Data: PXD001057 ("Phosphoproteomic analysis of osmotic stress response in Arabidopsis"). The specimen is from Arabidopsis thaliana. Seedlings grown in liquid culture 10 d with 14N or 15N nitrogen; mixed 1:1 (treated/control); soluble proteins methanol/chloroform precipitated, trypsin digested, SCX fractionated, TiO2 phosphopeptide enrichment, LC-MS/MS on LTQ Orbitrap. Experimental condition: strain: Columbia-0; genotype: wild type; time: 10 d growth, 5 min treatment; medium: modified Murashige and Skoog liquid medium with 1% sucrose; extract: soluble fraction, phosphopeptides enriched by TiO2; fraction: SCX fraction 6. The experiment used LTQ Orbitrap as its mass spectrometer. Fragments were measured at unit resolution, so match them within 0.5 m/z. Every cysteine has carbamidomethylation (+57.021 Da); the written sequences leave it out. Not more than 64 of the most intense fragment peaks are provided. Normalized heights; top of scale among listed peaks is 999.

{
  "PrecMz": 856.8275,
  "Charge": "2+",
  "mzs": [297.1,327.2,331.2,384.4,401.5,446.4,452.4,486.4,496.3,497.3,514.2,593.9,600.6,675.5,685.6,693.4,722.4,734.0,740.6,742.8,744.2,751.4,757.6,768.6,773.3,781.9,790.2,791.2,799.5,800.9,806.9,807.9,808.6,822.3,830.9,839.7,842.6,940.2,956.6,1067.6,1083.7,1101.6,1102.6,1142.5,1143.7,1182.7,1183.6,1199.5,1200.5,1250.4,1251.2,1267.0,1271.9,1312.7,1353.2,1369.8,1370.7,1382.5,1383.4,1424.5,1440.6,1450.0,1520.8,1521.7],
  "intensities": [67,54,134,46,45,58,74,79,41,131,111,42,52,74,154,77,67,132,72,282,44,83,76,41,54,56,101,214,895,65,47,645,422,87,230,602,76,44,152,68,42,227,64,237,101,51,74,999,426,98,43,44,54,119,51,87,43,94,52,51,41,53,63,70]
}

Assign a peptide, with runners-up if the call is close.
NDNGIGGENS[+79.9663]NDDGVR
Reliability: almost certain, 99%

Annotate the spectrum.
y11 1199.5 | precursor-H3PO4^2+ 807.9 | y11 isotope 1200.5 | y14^2+ 742.8 | y10 1142.5 | y11-H3PO4 1101.6 | y13^2+ 685.6 | y8 956.6 | y3 331.2 | b5-NH3 497.3 | y12 1312.7 | b5 514.2 | y10 isotope 1143.7 | b12-NH3 1250.4 | b13 1382.5 | y13 1369.8 | a5 486.4 | y14-H3PO4^2+ 693.4 | y7 842.6 | y6 675.5 | b8-NH3 740.6 | b15-NH3 1521.7 | y9-H2O 1067.6 | y11-H3PO4 isotope 1102.6 | b15-H2O 1520.8 | y4 446.4 | b3-NH3 327.2 | b13 isotope 1383.4 | b4-NH3 384.4 | b12-NH3 isotope 1251.2 | y13 isotope 1370.7 | b15-H3PO4 1440.6 | b5-H2O 496.3

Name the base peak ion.
m/z 1199.5 corresponds to y11, i.e. the last 11 residues (GGENSNDDGVR), charge 1+.

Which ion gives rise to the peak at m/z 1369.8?
m/z: 1369.8 | Ion: y13 | Description: the last 13 residues (GIGGENSNDDGVR), charge 1+

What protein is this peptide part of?
Zinc-finger homeodomain protein 9 (ZHD9, Q9LHF0), residues 264 to 279.

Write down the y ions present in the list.
y3, y4, y6, y7, y8, y10, y11, y12, y13 and y14.